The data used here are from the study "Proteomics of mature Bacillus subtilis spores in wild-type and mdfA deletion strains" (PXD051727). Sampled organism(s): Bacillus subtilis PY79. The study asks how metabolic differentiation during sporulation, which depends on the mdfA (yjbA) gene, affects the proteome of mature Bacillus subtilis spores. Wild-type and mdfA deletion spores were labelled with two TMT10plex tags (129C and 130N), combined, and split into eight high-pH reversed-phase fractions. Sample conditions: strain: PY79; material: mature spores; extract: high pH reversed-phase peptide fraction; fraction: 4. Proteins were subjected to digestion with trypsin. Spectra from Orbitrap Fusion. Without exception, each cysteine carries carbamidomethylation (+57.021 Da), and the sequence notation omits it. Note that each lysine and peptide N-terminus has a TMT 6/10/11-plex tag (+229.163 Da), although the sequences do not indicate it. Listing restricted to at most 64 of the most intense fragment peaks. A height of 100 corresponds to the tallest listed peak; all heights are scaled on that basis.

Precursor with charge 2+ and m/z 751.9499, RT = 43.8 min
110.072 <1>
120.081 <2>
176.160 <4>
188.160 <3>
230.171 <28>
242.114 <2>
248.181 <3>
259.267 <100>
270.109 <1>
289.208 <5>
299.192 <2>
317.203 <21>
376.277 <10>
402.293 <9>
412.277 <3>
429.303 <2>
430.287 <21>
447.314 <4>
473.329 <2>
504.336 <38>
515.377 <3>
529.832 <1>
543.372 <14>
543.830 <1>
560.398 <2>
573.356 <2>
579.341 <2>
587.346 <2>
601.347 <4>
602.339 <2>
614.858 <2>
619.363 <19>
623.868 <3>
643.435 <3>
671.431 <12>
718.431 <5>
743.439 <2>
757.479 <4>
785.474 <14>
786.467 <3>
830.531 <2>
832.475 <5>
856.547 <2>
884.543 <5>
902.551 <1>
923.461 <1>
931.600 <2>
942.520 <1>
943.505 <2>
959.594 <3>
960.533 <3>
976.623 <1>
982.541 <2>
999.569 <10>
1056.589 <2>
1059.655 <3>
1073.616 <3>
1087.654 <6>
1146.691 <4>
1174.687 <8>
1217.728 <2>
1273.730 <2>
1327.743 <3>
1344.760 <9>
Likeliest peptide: SIIQNVN[Deamidated]GAK, probability 99%
Modified residues: deamidation on N7
Chemical formula: C60[13C]8H117N15[15N]2O20
Backbone bonds with an ion: 9 of 9
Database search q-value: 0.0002
Source protein: Uncharacterized RNA methyltransferase YfjO (yfjO, O31545)
Location: 251-260
Precursor neutral mass: 1501.885 Da
Residues the ladder does not order: none
Assigned peaks: {"y1": 376.277, "y2": 447.314, "y3": 504.336, "y4": 619.363, "y5": 718.431, "y6": 832.475, "y7": 960.533, "y8": 1073.616, "b1": 317.203, "b2": 430.287, "b3": 543.372, "b4": 671.431, "b5": 785.474, "b6": 884.543, "b7": 999.569, "b8": 1056.589, "y2-H2O": 429.303, "y4-NH3": 602.339, "y7-NH3": 943.505, "b2-H2O": 412.277, "b7-NH3": 982.541, "a1": 289.208, "a2": 402.293, "a3": 515.377, "a4": 643.435, "a5": 757.479, "a6": 856.547, "precursor-NH3++": 743.439, "intact tag": 230.171}